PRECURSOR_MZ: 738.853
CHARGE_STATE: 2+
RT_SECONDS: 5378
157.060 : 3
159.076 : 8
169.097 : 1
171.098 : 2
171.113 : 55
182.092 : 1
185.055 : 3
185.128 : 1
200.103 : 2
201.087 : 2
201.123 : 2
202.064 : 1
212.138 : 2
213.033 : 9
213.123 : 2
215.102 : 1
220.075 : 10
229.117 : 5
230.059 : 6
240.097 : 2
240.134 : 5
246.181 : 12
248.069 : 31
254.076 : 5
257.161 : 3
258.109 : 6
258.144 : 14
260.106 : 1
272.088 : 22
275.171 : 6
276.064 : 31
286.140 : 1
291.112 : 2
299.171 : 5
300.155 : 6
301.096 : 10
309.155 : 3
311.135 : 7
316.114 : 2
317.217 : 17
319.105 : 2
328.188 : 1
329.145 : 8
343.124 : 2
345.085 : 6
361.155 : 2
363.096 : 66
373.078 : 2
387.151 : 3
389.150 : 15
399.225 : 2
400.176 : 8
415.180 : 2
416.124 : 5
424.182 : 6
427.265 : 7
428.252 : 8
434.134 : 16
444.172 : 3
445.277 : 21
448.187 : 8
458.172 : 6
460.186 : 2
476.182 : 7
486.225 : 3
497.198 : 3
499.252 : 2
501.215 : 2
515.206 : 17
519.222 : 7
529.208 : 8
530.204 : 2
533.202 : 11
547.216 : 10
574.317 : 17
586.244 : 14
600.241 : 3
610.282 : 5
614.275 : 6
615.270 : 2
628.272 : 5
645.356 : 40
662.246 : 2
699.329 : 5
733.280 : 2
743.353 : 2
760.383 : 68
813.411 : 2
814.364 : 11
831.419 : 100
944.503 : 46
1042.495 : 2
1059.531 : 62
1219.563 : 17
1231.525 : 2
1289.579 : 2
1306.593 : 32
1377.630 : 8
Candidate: VASC[+57.0215]DLADAEQAVK (confident)
Formula: C60H101N17O24S; Share of listed intensity explained: 80%; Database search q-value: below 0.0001; Taxon: Pseudomonas aeruginosa; Order not shown by the fragments: V13-K14
Annotated peaks: y8 831.419 | y7 760.383 | SC[+57.0215]D internal 363.096 | y10 1059.531 | b2 171.113 | y9 944.503 | y6 645.356 | y12 1306.593 | SC[+57.0215] internal 248.069 | C[+57.0215]D internal 276.064 | y4 445.277 | y11 1219.563 | y5 574.317 | y3 317.217 | ASC[+57.0215]D internal 434.134 | C[+57.0215]DL internal 389.150 | b3 258.144 | y2 246.181 | b5 533.202 | SC[+57.0215]-CO internal 220.075 | ASC[+57.0215]-H2O internal 301.096 | AEQ internal 329.145 | y4-NH3 428.252 | AS internal 159.076 | y13 1377.630 | SC[+57.0215]DL internal 476.182 | y4-H2O 427.265 | AEQ-H2O internal 311.135 | EQ internal 258.109 | DLA internal 300.155 | SC[+57.0215]-H2O internal 230.059 | SC[+57.0215]D-H2O internal 345.085 | DL internal 229.117 | b3-H2O 240.134 | y11(2+) 610.282 | QAV internal 299.171 | b6-H2O 628.272 | ADAE internal 387.151 | DAEQ internal 444.172 | DL-CO internal 201.123 | y7-NH3 743.353 | C[+57.0215]DLA internal 460.186 | y10-NH3 1042.495 | y8-H2O 813.411 | b12 1231.525 | EQ-H2O internal 240.097 | ASC[+57.0215] internal 319.105 | QA internal 200.103 | DAE internal 316.114 | DLAD internal 415.180 | AE internal 201.087 | LA internal 185.128

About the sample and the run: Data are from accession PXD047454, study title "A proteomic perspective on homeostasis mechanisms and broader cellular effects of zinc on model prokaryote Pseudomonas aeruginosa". Sample from Pseudomonas aeruginosa PAO1. Cell pellets lysed in HEPES/SDS, benzonase, DTT/iodoacetamide, magnetic bead (SP3-like) clean-up, trypsin digestion; C18 nanoLC 240-min gradient on Q Exactive, DDA top10 and DIA 24 m/z windows. Conditions of this sample: material: cells; medium: M9 minimal medium; time: 16 h (mid-log phase). The proteins had been digested by trypsin. Tandem mass spectra were obtained on Q Exactive.